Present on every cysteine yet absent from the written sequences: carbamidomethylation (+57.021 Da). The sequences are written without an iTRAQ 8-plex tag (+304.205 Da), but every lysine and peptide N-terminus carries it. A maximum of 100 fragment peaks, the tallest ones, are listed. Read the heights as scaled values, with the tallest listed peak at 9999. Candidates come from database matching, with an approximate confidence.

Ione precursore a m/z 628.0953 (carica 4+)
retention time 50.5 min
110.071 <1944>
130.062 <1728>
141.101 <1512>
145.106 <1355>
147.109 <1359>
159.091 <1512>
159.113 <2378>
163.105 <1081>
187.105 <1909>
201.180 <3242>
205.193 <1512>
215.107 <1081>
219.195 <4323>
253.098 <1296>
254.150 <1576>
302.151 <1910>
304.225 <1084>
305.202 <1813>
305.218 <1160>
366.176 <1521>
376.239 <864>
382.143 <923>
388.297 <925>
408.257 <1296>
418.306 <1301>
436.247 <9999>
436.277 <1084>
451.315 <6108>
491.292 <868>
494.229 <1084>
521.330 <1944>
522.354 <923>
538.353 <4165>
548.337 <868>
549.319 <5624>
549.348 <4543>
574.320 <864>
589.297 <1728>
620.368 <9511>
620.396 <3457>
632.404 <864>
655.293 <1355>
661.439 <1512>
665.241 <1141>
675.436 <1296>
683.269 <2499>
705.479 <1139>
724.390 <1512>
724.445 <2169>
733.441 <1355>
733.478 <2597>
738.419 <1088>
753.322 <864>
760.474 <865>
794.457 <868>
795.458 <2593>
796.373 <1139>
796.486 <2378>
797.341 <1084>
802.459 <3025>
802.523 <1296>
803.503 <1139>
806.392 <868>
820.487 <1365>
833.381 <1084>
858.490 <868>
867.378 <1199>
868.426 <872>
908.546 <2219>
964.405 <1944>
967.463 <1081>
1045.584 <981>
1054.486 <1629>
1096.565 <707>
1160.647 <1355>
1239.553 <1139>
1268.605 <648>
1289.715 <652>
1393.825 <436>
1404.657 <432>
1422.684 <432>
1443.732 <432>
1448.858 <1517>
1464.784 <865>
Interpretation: MIALSVDSVEDHLAWSK - 0.99
Molecular formula: C98[13C]14H181N27[15N]2O33S
Theoretical neutral mass: 2508.3508 Da
Bond coverage: 9 of 16
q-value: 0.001
Species: Felis catus
Residues the ladder does not order: I2-A3, L4-S5, V6-E10, A14-W15
Identified fragments: 110.071 immonium H, 159.091 immonium W, 366.176 internal DHL, 408.257 a1+, 436.247 b1+, 451.315 y1+, 521.330 y2-NH3+, 538.353 y2+, 620.368 b3+, 795.458 y4+, 820.487 b5+, 908.546 y5+, 1160.647 y7+, 1464.784 b11+

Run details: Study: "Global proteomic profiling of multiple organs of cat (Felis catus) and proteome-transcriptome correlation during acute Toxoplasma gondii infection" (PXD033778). The sample is from Felis catus. Experimental condition: time: 7 days post-infection. Enzyme used for proteolysis: trypsin. Mass spectrometer used: TripleTOF 5600.